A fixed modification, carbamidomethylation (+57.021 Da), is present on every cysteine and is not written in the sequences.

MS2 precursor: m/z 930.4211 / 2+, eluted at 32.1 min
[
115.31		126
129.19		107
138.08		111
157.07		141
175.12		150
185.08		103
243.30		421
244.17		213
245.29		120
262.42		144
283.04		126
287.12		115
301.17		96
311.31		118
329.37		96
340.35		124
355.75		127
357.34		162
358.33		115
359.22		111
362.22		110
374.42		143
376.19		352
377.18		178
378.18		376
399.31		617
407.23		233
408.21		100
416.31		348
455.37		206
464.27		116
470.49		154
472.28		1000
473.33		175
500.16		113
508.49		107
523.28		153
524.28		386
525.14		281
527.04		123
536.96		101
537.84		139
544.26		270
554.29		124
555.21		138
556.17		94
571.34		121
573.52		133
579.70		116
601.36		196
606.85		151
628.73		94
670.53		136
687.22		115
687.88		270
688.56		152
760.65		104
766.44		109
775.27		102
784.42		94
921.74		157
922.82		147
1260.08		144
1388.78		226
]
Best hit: RAEDECPSAAAASGAPGSR
Estimated probability: 99%
PTMs: only the fixed ones
Chemical formula: C72H118N26O30S
Calculated monoisotopic mass: 1858.8228 Da
Mass error: +2.6 ppm
Share of listed intensity explained: 39%
Cleavages seen: 7 of 18
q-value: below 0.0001
Species: Mus musculus
Neutral mass: 1858.828 Da
Order not shown by the fragments: R1-E3, C6-S13, G14-A15, P16-G17
Explained peaks: a1 (129.19) | y1 (175.12) | y2 (262.42) | y3-H2O (301.17) | a3 (329.37) | b3-NH3 (340.35) | b3 (357.34) | y9-H2O^2 (378.18) | y4-NH3 (399.31) | y4 (416.31) | b4-NH3 (455.37) | b4 (472.28) | b4 isotope (473.33) | y6 (544.26) | b5 (601.36) | precursor-H2O^2 (921.74) | y15 (1388.78)

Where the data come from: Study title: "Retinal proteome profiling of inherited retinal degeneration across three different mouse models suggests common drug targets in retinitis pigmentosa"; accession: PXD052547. The sample was prepared from Mus musculus. Conditions of this sample: material: retina; genotype: RhoP23H/WT heterozygous; health: retinitis pigmentosa model (autosomal dominant). The sample was digested using trypsin. The peptide ions were fragmented by HCD; the mass spectrometer was Orbitrap Fusion Lumos. Fragment m/z values are accurate only to about 0.5.